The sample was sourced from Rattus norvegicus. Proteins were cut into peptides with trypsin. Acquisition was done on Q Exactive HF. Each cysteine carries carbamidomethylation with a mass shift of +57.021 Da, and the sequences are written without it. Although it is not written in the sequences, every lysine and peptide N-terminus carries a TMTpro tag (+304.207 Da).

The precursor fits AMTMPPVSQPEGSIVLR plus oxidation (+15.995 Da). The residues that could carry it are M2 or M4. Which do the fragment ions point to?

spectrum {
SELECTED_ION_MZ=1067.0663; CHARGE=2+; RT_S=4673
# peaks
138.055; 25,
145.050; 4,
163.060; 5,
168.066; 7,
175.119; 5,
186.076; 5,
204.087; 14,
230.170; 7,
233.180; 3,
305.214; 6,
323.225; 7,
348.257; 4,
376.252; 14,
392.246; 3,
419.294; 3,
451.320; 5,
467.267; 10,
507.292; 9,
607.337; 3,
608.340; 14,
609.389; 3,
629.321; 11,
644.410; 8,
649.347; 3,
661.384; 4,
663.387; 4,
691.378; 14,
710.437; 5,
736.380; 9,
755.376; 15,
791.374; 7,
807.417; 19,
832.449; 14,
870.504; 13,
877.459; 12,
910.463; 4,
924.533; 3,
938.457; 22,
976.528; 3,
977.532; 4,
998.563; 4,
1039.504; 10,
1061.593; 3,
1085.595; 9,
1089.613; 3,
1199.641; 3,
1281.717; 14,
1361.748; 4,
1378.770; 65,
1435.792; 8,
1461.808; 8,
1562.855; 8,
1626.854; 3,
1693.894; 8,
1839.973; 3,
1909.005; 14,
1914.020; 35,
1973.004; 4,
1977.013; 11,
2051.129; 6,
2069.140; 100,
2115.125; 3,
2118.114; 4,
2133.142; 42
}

The peptide is AMTM(ox)PPVSQPEGSIVLR; the site is M4. With the modification on M4 there is a fit to b2 at 507.292, b3 at 608.340 and y15 at 1626.854; with it on M2 there is not.

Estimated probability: 90%
What each peak is: 175.119 [y1] | 305.214 [tag ion] | 348.257 [a1] | 376.252 [b1] | 507.292 [b2] | 608.340 [b3] | 644.410 [y6] | 691.378 [b4-64] | 755.376 [b4] | 870.504 [y8] | 998.563 [y9] | 1085.595 [y10] | 1199.641 [b9-64] | 1281.717 [y12] | 1361.748 [y13-17] | 1378.770 [y13] | 1461.808 [y14-64] | 1562.855 [y15-64] | 1626.854 [y15] | 1693.894 [y16-64] | 2133.142 [precursor]